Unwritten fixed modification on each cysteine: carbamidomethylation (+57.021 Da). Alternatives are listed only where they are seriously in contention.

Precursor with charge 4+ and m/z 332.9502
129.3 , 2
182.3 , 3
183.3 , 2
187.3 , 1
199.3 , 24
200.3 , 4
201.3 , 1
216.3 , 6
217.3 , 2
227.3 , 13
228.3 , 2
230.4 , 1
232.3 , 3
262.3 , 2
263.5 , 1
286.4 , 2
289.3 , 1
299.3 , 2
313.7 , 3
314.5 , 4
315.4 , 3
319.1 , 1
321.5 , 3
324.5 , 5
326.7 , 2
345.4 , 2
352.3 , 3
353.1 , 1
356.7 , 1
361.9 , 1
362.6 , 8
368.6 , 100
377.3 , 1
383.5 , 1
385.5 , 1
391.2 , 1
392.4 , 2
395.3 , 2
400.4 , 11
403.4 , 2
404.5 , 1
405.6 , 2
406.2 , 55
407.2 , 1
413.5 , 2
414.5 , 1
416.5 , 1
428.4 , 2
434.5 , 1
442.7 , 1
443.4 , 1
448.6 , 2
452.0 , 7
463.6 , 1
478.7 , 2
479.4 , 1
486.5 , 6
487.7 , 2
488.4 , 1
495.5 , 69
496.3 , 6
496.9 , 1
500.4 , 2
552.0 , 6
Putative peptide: IIISAKPSKEDK, secure
PTMs: none
Calculated monoisotopic mass: 1327.7711 Da
Observed mass: 1327.772 Da
Peak identities:
352.3: y6++
452.0: y8++
495.5: y9++
552.0: y10++
368.6: y10+++
227.3: b2
199.3: a2
406.2: b8++ or y11+++

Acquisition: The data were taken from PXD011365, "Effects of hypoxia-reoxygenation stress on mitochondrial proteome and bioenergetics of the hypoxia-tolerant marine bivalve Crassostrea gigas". Taxon: Magallana gigas. Sample details: material: gill mitochondria; extract: phosphoprotein-enriched mitochondrial proteins. Digest: trypsin. The fragment scans are low resolution (about ±0.5 m/z).